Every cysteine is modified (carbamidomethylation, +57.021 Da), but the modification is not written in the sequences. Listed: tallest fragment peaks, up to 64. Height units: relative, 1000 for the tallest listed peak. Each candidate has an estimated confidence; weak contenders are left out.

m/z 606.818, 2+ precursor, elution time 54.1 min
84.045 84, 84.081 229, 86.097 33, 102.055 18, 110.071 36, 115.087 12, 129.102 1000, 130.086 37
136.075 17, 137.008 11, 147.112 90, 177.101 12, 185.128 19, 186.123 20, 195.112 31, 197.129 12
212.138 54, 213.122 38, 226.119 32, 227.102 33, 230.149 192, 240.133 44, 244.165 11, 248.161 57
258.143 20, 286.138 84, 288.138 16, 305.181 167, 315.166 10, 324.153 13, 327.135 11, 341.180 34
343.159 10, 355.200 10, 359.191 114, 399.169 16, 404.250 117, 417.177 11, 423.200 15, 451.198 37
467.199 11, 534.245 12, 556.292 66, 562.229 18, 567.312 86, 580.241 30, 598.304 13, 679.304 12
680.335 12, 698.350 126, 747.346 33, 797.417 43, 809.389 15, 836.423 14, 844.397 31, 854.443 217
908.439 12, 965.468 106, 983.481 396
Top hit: TKEGVMYVGTK 0.99
Modified residues: none
Theoretical neutral mass: 1211.6220 Da
Backbone bonds with an ion: 10 of 10
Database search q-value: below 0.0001
Measured neutral mass: 1211.621 Da
Order not shown by the fragments: none
Peak labels: y1-H2O at 129.102, y9 at 983.481, immonium K-NH3 at 84.081, y8 at 854.443, b2 at 230.149, y3 at 305.181, y6 at 698.350, y4 at 404.250, b3 at 359.191, b9 at 965.468, y1 at 147.112, y5 at 567.312, immonium E-H2O at 84.045, int(EGV) at 286.138, y10++ at 556.292, y2 at 248.161, b2-H2O at 212.138, y7 at 797.417, b2-NH3 at 213.122, int(GVMY) at 451.198, y1-NH3 at 130.086, b3-H2O at 341.180, b5++ at 258.143, immonium E at 102.055, immonium Y at 136.075, int(GVM) at 288.138, b7 at 809.389, y8-H2O at 836.423, p-NH3++ at 598.304, b8 at 908.439, y6-H2O at 680.335, int(EGVM) at 417.177, int(KEG) at 315.166

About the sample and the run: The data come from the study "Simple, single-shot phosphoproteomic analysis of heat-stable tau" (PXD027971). Species in the dataset: Macaca mulatta and Rattus norvegicus. Experimental condition: material: dorsolateral prefrontal cortex; time: 15.5 years of age; age group: young; extract: heat-stable fraction, total lysate (unenriched). Proteins were digested with trypsin. Run on Q Exactive.